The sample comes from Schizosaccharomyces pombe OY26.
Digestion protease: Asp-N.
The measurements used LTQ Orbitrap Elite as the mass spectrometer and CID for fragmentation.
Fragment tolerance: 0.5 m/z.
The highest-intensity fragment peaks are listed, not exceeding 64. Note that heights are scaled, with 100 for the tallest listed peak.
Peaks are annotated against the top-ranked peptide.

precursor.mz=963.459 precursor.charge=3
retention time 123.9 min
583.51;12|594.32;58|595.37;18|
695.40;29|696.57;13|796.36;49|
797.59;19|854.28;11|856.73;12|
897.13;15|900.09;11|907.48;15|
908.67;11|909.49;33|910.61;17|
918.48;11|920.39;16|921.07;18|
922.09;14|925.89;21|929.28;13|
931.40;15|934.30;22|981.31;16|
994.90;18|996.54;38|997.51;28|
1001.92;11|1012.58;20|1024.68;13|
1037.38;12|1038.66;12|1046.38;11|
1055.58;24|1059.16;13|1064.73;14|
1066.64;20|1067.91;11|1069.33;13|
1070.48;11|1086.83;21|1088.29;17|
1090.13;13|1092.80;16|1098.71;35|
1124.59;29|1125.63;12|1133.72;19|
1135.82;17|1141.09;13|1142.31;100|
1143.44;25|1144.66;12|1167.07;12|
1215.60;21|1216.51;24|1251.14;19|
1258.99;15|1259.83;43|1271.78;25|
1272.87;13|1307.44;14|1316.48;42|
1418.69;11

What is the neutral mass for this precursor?
2887.355 Da, obtained as 3 × (m/z − 1.00728).

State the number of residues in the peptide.
It contains 26 residues.

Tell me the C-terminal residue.
A, alanine.

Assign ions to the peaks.
594.32: y5 | 695.40: y6 | 796.36: y7 | 909.49: y8 | 996.54: y9 | 1124.59: y10 | 1271.78: y11 | 1418.69: y12 | 897.13: y16^2 | 1098.71: y20^2 | 1142.31: y21^2 | 1215.60: y22^2 | 1316.48: y24^2 | 595.37: y5+i | 696.57: y6+i | 910.61: y8+i | 997.51: y9+i | 1125.63: y10+i | 1272.87: y11+i

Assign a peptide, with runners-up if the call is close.
(ac)-SKNSFSSMANSVTSFFQSLTTPNRHA - 99%

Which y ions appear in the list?
y5, y6, y7, y8, y9, y10, y11, y12, y16, y20, y21, y22 and y24.

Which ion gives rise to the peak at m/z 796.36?
m/z: 796.36 | Ion: y7 | Description: the last 7 residues (TTPNRHA), charge 1+